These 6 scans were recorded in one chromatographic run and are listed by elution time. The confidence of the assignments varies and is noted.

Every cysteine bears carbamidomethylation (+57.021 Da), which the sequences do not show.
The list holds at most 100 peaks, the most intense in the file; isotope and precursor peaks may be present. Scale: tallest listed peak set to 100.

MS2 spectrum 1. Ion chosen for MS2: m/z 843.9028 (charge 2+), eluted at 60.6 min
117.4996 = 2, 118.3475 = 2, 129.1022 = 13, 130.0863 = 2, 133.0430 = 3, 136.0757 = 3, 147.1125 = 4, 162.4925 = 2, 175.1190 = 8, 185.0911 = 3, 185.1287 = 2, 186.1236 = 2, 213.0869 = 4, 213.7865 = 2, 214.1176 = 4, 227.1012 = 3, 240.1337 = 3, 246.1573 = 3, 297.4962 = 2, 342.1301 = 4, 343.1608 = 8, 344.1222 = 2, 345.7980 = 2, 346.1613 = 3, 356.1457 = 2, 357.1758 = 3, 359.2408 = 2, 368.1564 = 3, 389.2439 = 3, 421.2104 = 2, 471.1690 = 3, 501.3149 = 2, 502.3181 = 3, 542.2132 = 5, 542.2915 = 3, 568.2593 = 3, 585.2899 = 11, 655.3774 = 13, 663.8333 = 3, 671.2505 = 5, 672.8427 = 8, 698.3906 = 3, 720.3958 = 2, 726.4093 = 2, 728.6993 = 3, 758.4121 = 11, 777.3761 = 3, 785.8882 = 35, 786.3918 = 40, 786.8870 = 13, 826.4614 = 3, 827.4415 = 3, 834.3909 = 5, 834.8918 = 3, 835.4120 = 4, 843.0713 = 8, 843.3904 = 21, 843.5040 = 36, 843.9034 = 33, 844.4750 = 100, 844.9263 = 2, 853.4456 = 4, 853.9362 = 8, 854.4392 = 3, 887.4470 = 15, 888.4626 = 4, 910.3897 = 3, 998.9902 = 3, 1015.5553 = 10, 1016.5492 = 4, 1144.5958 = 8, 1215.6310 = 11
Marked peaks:
175.12 y1 +R
246.16 y2 +A
359.24 y3 +L
501.31 y5 +AA
758.41 y7 +EQ
1015.56 y9 +KE
1144.60 y10 +E
1215.63 y11 +A
672.84 y12++ +E
785.89 y14++ +PE
213.09 b2 +DP
342.13 b3 +E
471.17 b4 +E
542.21 b5 +A
671.25 b6 +E
663.83 y12-H2O++
777.38 y14-NH3++
910.39 b8-H2O
185.09 a2
834.39 precursor-H2O++
185.13 internal AL
227.10 internal PE
356.15 internal PEE
502.32 y5 isotope
786.39 y14++ isotope
786.89 y14++ 2nd isotope
834.89 precursor-H2O++ isotope
Ranked matches: {"DPEEAEKEEQAALAR isolated at M+1": "confident, 99%"}
Modified residues: none
Explained intensity: 36%

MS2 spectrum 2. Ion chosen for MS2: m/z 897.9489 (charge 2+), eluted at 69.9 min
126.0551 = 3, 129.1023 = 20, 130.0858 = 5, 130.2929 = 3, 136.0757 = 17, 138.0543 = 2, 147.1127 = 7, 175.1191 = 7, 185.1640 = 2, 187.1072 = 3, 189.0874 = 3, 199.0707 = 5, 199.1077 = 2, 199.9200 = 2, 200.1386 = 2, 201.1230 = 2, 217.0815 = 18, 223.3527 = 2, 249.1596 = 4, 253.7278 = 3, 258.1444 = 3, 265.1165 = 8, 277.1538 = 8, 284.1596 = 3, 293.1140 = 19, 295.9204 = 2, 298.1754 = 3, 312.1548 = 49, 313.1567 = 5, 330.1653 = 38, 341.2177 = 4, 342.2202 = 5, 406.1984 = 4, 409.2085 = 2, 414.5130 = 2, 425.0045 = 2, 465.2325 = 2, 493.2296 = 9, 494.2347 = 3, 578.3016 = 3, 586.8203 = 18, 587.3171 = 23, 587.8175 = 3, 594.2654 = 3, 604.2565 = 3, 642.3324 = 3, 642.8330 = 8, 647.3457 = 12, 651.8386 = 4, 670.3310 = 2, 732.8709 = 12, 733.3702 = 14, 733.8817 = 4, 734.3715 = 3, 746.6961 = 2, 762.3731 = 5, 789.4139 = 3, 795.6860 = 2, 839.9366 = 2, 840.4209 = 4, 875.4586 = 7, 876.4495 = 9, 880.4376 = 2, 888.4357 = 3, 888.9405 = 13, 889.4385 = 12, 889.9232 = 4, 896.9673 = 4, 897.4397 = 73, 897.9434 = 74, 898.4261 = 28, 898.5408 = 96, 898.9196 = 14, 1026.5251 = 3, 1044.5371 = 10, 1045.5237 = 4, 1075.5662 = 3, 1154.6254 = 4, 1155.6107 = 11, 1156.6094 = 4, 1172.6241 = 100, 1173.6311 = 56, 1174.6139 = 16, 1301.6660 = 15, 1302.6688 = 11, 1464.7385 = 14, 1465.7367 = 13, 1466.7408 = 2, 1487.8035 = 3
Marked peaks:
147.11 y1 +K
647.35 y5
762.37 y6 +D
875.46 y7 +L
1075.57 y9 +TV
1172.62 y10 +P
586.82 y10++
1301.67 y11 +E
1464.74 y12 +Y
732.87 y12++
789.41 y13++ +I
839.94 y14++ +T
217.08 b2 +DT
330.17 b3 +I
493.23 b4 +Y
129.10 y1-H2O
130.09 y1-NH3
258.14 y2-NH3
1154.63 y10-H2O
1155.61 y10-NH3
578.30 y10-NH3++
642.33 y11-H2O++
199.07 b2-H2O
312.15 b3-H2O
604.26 b5-H2O
189.09 a2
465.23 a4
888.44 precursor-H2O++
888.94 precursor-NH3++
199.11 internal PT
201.12 internal TV
249.16 internal IY-CO
265.12 internal YE-CO
277.15 internal IY
293.11 internal YE
298.18 internal PTV
406.20 internal IYE
136.08 immonium Y
313.16 b3-H2O isotope
494.23 b4 isotope
587.32 y10++ isotope
587.82 y10++ 2nd isotope
642.83 y11-H2O++ isotope
733.37 y12++ isotope
889.44 precursor-NH3++ isotope
1156.61 y10-NH3 isotope
1173.63 y10 isotope
1302.67 y11 isotope
1465.74 y12 isotope
1466.74 y12 2nd isotope
Ranked matches: {"DTIYEPTVLDRESQK isolated at M+1": "confident, 99%"}
Modified residues: none
Explained intensity: 60%

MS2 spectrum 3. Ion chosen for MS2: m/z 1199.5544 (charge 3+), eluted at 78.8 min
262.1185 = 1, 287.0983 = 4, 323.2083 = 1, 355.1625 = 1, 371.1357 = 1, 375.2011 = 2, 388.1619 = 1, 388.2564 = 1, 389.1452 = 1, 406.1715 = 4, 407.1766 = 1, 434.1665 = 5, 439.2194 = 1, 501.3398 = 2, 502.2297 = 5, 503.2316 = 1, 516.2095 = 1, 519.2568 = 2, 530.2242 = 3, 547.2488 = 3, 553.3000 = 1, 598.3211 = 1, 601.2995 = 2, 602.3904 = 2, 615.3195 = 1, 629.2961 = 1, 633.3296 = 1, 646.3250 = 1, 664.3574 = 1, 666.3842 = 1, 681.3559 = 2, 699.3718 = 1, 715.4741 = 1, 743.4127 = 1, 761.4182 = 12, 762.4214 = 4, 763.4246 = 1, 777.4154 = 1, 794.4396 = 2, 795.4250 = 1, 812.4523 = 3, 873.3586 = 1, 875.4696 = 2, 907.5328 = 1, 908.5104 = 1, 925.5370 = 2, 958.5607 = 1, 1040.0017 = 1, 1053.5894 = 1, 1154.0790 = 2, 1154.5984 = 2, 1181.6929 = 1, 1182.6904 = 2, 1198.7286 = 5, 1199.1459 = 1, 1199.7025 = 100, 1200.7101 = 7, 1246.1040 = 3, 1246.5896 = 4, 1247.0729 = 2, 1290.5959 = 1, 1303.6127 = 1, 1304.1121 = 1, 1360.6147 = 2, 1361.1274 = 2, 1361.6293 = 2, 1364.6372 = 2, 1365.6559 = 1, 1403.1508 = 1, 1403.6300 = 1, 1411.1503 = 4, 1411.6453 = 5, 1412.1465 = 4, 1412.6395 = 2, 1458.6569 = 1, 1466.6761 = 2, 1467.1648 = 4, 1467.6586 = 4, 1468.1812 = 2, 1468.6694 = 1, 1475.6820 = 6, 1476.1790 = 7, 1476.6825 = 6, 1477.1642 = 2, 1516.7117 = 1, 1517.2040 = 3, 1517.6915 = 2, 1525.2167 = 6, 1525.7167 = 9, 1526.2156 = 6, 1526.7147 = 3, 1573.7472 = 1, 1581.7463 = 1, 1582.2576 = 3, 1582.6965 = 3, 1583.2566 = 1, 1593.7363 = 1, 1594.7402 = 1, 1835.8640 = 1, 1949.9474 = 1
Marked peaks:
439.22 y3 +YEK
664.36 y5 +PK
761.42 y6 +P
875.47 y7 +N
1364.64 y11
1593.74 y13 +ND
1835.86 y15 +NK
1246.10 y21++
1303.61 y22++ +D
1360.61 y23++ +N
1411.15 y24++ +T
1475.68 y25++ +E
1525.22 y26++ +V
1581.75 y27++ +L
287.10 b3 +GDN
434.17 b4 +F
547.25 b5 +L
646.33 b6 +V
1466.68 b26++
743.41 y6-H2O
1246.59 y10-NH3
1516.71 y26-NH3++
530.22 b5-NH3
629.30 b6-NH3
406.17 a4
519.26 a5
262.12 internal NF
323.21 internal PPK
375.20 internal NFL
407.18 a4 isotope
762.42 y6 isotope
763.42 y6 2nd isotope
1304.11 y22++ isotope
1361.13 y23++ isotope
1361.63 y23++ 2nd isotope
1411.65 y24++ isotope
1412.15 y24++ 2nd isotope
1412.64 y24++ 3rd isotope
1476.18 y25++ isotope
1476.68 y25++ 2nd isotope
1517.20 y26-NH3++ isotope
1525.72 y26++ isotope
1526.22 y26++ 2nd isotope
1526.71 y26++ 3rd isotope
1582.26 y27++ isotope
1594.74 y13 isotope
Ranked matches: {"GDNFLVETNDGQEVEINKNDTEQMNPPKYEK isolated at M+1": "confident, 99%"}
Modified residues: none
Explained intensity: 43%

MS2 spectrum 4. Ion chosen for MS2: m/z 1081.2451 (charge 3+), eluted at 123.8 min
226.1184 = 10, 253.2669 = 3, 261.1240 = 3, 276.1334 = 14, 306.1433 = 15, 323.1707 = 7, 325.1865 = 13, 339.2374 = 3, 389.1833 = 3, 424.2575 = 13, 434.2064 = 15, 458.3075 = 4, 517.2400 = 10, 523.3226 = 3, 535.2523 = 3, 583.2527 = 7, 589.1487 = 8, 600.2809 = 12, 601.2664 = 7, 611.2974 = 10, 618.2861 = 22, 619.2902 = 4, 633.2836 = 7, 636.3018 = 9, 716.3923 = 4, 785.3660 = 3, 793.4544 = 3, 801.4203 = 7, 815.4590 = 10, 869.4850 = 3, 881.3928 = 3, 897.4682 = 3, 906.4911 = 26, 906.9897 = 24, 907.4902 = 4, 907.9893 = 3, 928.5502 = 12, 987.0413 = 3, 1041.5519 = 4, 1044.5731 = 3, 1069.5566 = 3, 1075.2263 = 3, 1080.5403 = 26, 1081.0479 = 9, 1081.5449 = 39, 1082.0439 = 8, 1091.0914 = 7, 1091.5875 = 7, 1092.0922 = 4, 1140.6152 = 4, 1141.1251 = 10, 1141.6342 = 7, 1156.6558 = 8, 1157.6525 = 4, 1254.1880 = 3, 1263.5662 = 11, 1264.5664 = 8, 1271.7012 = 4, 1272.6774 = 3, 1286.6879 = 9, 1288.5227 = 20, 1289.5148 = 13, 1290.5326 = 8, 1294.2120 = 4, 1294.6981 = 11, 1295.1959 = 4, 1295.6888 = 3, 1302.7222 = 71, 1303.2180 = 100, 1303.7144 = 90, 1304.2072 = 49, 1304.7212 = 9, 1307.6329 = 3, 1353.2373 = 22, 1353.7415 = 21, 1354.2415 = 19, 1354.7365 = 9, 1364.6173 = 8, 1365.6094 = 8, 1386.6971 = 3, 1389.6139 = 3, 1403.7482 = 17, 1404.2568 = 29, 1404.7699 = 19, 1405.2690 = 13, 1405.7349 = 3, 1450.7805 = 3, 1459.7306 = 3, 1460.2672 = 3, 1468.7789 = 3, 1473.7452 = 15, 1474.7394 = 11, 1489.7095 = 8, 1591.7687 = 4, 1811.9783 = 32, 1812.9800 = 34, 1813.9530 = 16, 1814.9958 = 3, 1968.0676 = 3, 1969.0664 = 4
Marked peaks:
458.31 y4
716.39 y6 +EE
815.46 y7 +V
928.55 y8 +I
1156.66 y10 +ID
1271.70 y11 +D
1386.70 y12 +D
1473.75 y13 +S
801.42 y14++ +K
1811.98 y16 +PL
906.49 y16++
1968.07 y18 +GV
1041.55 y19++ +N
1091.09 y20++ +V
1140.62 y21++ +V
1254.19 y23++ +QV
1302.72 y24++ +P
1353.24 y25++ +T
1403.75 y26++ +T
306.14 b3 +TGF
434.21 b4 +Q
535.25 b5 +T
636.30 b6 +T
1272.68 b12
1969.07 b19
897.47 y16-H2O++
1294.21 y24-NH3++
517.24 b5-H2O
618.29 b6-H2O
226.12 internal PQ
276.13 internal FQ
325.19 internal PQV
339.24 internal PLK
424.26 internal PQVV
523.32 internal PQVVV
619.29 b6-H2O isotope
906.99 y16++ isotope
907.49 y16++ 2nd isotope
907.99 y16++ 3rd isotope
1091.59 y20++ isotope
1092.09 y20++ 2nd isotope
1141.13 y21++ isotope
1141.63 y21++ 2nd isotope
1157.65 y10 isotope
1303.22 y24++ isotope
1303.71 y24++ 2nd isotope
1304.21 y24++ 3rd isotope
1353.74 y25++ isotope
1354.24 y25++ 2nd isotope
1354.74 y25++ 3rd isotope
1404.26 y26++ isotope
1404.77 y26++ 2nd isotope
1405.27 y26++ 3rd isotope
1474.74 y13 isotope
1812.98 y16 isotope
Ranked matches: {"TGFQTTPQVVVNGVPLKSDDIDIVEEAVIR isolated at M+2": "confident, 99%"}
Modified residues: none
Explained intensity: 72%

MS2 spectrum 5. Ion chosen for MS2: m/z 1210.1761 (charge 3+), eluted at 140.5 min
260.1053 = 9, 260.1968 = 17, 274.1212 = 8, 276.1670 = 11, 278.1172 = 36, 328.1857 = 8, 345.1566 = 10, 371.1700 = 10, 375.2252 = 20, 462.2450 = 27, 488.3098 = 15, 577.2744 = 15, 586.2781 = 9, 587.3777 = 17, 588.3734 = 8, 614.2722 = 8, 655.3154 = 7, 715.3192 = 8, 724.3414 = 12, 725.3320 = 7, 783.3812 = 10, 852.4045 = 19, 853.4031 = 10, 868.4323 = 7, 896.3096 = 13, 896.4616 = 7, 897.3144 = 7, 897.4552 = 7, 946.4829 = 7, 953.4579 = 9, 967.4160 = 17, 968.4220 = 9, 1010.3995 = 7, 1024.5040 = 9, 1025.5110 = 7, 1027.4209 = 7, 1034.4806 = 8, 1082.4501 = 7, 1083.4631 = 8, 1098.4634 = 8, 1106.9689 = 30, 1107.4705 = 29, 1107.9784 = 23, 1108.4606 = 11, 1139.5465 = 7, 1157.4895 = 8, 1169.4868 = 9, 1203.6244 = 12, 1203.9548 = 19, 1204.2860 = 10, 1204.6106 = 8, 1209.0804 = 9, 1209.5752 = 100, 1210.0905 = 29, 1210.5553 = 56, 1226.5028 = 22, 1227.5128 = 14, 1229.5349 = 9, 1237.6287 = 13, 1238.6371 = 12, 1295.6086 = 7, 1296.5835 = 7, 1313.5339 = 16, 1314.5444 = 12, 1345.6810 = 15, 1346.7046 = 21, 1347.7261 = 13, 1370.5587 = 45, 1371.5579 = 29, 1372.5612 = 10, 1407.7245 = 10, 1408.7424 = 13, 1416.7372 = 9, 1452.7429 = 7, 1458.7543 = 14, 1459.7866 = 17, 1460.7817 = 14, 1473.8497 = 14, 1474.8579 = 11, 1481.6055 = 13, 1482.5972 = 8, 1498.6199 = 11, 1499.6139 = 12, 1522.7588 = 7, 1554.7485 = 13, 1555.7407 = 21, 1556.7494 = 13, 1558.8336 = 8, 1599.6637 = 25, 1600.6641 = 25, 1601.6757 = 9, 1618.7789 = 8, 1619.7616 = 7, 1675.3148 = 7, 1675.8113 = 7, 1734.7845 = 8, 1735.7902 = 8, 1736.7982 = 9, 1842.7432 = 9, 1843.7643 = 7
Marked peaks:
276.17 y2 +TR
462.25 y3 +W
577.27 y4 +D
724.34 y5 +F
852.40 y6 +Q
967.42 y7 +D
1082.45 y8 +D
1169.49 y9 +S
1226.50 y10 +G
1370.56 y12 +GS
1498.62 y13 +Q
1599.66 y14 +T
1106.97 y19++
1157.49 y20++ +T
1027.42 b8
1313.53 b11 +GQT
1481.61 y13-NH3
1010.40 b8-NH3
345.16 internal GWT
614.27 internal PLCGW
715.32 internal PLCGWT
853.40 y6 isotope
968.42 y7 isotope
1107.47 y19++ isotope
1107.98 y19++ 2nd isotope
1227.51 y10 isotope
1314.54 b11 isotope
1371.56 y12 isotope
1372.56 y12 2nd isotope
1482.60 y13-NH3 isotope
1499.61 y13 isotope
1600.66 y14 isotope
1601.68 y14 2nd isotope
Ranked matches: {"ECSFENFLGQTTPLCGWTQGSGSDDQFDWTR isolated at M+2": "likely, 80%", "ECSFENFLGQ[Deamidated]TTPLCGWTQGSGSDDQFDWTR isolated at M+1": "unlikely, 20%"}
Deamidation and a 13C precursor both add about 1 Da.

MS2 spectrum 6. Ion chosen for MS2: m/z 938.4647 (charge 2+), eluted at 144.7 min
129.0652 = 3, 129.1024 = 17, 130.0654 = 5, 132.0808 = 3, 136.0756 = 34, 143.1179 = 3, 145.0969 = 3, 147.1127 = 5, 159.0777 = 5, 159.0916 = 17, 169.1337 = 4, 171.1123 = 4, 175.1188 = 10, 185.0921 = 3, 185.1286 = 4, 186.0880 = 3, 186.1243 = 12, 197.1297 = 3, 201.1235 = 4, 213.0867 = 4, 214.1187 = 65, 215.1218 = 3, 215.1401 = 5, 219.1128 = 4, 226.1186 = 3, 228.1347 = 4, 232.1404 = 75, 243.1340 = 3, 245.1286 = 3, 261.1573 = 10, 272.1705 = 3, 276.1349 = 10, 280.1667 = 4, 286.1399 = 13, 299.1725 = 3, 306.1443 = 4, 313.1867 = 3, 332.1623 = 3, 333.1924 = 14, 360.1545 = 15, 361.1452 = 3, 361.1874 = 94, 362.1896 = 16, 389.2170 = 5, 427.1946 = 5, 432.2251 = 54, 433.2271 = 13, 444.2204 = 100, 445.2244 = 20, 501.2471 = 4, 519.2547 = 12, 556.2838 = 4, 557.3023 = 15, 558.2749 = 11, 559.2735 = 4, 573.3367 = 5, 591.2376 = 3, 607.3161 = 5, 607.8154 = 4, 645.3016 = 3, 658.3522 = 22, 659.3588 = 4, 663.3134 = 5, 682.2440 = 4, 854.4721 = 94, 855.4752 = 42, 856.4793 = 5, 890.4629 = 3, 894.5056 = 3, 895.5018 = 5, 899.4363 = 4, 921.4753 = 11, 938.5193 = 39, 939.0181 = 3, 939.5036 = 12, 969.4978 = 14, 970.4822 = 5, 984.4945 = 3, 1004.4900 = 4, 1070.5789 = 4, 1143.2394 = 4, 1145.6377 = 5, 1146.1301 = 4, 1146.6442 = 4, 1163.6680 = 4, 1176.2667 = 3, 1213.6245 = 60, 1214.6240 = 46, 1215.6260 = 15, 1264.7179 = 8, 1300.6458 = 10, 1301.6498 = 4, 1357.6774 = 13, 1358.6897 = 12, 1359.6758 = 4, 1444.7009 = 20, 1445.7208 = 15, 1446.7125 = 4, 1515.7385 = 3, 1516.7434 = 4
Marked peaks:
175.12 y1 +R
232.14 y2 +G
444.22 y4 +PD
557.30 y5 +L
658.35 y6 +T
854.47 y8 +PV
969.50 y9 +D
1213.62 y11 +PF
607.32 y11++
1300.65 y12 +S
1357.68 y13 +G
1444.70 y14 +S
1515.74 y15 +A
214.12 b2 +[Carbamyl]-GI
361.19 b3 +F
432.23 b4 +A
519.25 b5 +S
663.31 b7 +GS
427.19 y4-NH3
501.25 b5-H2O
558.27 b6-H2O
645.30 b7-H2O
186.12 a2
333.19 a3
159.08 internal AS
169.13 internal PV-CO
185.09 internal SP
197.13 internal PV
201.12 internal VT
213.09 internal DP
215.14 internal TL
219.11 internal FA
245.13 internal PF
261.16 internal IF
306.14 internal FAS
332.16 internal SPF
360.15 internal PFD
215.12 b2 isotope
362.19 b3 isotope
433.23 b4 isotope
445.22 y4 isotope
559.27 b6-H2O isotope
607.82 y11++ isotope
659.36 y6 isotope
855.48 y8 isotope
856.48 y8 2nd isotope
1214.62 y11 isotope
1215.63 y11 2nd isotope
1301.65 y12 isotope
1358.69 y13 isotope
1516.74 y15 isotope
Ranked matches: {"[Carbamyl]-GIFASGSPFDPVTLPDGR": "probable, 90%"}
Modified residues: carbamylation on the N-terminus
Explained intensity: 75%

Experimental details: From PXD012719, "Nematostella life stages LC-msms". Taxon: Nematostella vectensis. Protein cleavage by trypsin. Spectra from Q Exactive, fragmentation method HCD.